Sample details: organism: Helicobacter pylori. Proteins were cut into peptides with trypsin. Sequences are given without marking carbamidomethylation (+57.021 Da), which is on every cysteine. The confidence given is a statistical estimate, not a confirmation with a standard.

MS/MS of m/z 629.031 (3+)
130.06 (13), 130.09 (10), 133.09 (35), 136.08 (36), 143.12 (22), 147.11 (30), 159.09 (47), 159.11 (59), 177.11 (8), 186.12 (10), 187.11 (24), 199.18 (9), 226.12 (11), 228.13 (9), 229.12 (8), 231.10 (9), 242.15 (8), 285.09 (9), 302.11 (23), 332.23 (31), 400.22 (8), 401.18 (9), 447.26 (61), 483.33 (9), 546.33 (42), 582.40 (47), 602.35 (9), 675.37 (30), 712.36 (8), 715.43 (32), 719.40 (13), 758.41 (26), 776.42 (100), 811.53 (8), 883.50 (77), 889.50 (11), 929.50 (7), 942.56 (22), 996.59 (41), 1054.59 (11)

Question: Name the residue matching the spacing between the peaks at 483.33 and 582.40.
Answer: The gap is 99.07, which matches valine (V), residue mass 99.07.

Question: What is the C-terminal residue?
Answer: Residue: lysine (K).

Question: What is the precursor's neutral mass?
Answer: 1884.071 Da = 3 × (m/z − 1.00728).

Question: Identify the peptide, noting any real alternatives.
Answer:
- KAGILVWDLITEVN(+0.98)GKK, probability 98%

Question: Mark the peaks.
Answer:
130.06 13 unknown
130.09 10 y1-NH3
133.09 35 unknown
136.08 36 unknown
143.12 22 unknown
147.11 30 y1
159.09 47 imm. W
159.11 59 unknown
177.11 8 b4-NH3++
186.12 10 GK internal
187.11 24 unknown
199.18 9 unknown
226.12 11 unknown
228.13 9 unknown
229.12 8 DL internal
231.10 9 TE internal
242.15 8 AGI internal
285.09 9 unknown
302.11 23 WD internal
332.23 31 y3
400.22 8 VN(+0.98)GK internal
401.18 9 VWD internal
447.26 61 y4
483.33 9 b5
546.33 42 y5
582.40 47 b6
602.35 9 unknown
675.37 30 y6
712.36 8 unknown
715.43 32 unknown
719.40 13 unknown
758.41 26 unknown
776.42 100 y7
811.53 8 unknown
883.50 77 b8
889.50 11 y8
929.50 7 unknown
942.56 22 unknown
996.59 41 b9
1054.59 11 unknown

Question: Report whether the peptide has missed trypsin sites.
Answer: 2, located after K1 and K16.

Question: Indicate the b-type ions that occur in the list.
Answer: b5, b6, b8 and b9.

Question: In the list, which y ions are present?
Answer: y1, y3, y4, y5, y6, y7 and y8.